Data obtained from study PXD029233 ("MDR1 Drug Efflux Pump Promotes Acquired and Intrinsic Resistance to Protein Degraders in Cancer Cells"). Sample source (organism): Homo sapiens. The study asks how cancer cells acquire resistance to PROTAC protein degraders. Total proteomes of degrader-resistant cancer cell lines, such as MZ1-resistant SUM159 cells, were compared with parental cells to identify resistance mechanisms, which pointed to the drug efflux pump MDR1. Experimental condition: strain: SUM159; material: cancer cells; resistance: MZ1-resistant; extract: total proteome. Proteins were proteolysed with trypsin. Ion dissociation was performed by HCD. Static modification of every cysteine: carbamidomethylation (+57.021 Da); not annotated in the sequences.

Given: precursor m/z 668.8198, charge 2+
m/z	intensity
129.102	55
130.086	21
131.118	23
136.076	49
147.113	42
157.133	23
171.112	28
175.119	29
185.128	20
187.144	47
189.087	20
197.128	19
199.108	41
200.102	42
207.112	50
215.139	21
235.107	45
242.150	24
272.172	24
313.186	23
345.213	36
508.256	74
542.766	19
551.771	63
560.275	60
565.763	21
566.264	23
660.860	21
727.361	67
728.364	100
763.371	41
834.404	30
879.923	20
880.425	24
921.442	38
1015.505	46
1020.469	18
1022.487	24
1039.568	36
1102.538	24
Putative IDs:
1) AYSPEDLEERK: probable
Elemental formula: C57H89N15O22; Calculated monoisotopic mass: 1335.6307 Da; Precursor mass error: -4.2 ppm; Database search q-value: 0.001; Taxon: Homo sapiens; Precursor neutral mass: 1335.625 Da
Labelled peaks: 129.102 is y(1)-H2O, 130.086 is y(1)-NH3, 136.076 is immonium Y, 147.113 is y(1), 207.112 is a(2), 235.107 is b(2), 508.256 is y(8)^2+, 542.766 is y(9)-H2O^2+, 551.771 is y(9)^2+, 1015.505 is y(8), 1102.538 is y(9)